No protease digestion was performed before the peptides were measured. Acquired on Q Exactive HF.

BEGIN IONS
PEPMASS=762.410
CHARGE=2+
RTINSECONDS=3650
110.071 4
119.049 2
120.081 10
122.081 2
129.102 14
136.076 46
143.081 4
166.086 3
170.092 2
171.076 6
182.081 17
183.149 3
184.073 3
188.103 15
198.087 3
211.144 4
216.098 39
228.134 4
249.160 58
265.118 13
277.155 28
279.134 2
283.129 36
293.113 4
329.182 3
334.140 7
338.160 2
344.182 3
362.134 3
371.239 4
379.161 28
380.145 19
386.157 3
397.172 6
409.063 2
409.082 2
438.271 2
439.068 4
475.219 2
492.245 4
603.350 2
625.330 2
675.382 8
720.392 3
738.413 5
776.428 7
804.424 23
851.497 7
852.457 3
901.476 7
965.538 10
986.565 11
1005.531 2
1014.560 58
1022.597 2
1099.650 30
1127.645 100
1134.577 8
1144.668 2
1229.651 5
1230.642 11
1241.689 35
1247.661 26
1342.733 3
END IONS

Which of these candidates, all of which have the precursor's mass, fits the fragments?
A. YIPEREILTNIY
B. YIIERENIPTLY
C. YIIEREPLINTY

Candidate C. Matched ions (b and y): 7 for A, 10 for B and 15 for C.

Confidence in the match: very strong, 99%
Peak identities:
- y1, 182.081
- y2, 283.129
- y3, 397.172
- y6, 720.392
- y8, 1005.531
- y9, 1134.577
- y10, 1247.661
- b2, 277.155
- b5, 675.382
- b6, 804.424
- b7, 901.476
- b8, 1014.560
- b9, 1127.645
- b10, 1241.689
- b11, 1342.733
- y2-H2O, 265.118
- y3-H2O, 379.161
- y3-NH3, 380.145
- y4-H2O, 492.245
- y10-H2O, 1229.651
- y10-NH3, 1230.642
- a2, 249.160
- a6, 776.428
- a8, 986.565
- a9, 1099.650
- int(PL-CO), 183.149
- int(NT-CO), 188.103
- int(NT-H2O), 198.087
- int(PL), 211.144
- int(NT), 216.098
- int(IN), 228.134
- int(INT), 329.182
- int(PLIN), 438.271
- immonium Y, 136.076